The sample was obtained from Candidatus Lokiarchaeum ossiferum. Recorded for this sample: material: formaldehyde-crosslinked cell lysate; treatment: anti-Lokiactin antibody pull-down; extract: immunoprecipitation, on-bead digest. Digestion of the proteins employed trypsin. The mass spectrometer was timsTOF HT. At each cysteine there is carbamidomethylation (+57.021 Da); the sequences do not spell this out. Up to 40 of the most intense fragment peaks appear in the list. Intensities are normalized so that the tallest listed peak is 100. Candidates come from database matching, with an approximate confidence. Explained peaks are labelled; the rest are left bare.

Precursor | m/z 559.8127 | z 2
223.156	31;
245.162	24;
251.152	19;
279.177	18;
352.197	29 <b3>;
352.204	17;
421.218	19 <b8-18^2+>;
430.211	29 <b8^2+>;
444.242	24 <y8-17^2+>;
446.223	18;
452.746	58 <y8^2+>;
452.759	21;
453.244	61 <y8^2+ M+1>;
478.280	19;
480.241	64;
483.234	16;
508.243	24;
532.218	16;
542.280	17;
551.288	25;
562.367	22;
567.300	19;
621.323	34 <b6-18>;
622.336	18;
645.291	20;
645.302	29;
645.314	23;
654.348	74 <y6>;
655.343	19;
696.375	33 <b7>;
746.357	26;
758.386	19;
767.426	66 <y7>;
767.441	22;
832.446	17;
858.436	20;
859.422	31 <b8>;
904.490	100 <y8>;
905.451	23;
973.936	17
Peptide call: TIHLSSGYIK - 0.99
Chemical formula: C51H83N13O15
Intensity explained: 47%
Precursor neutral mass: 1117.611 Da
Order taken from the database: T1-I2, S5-G7, I9-K10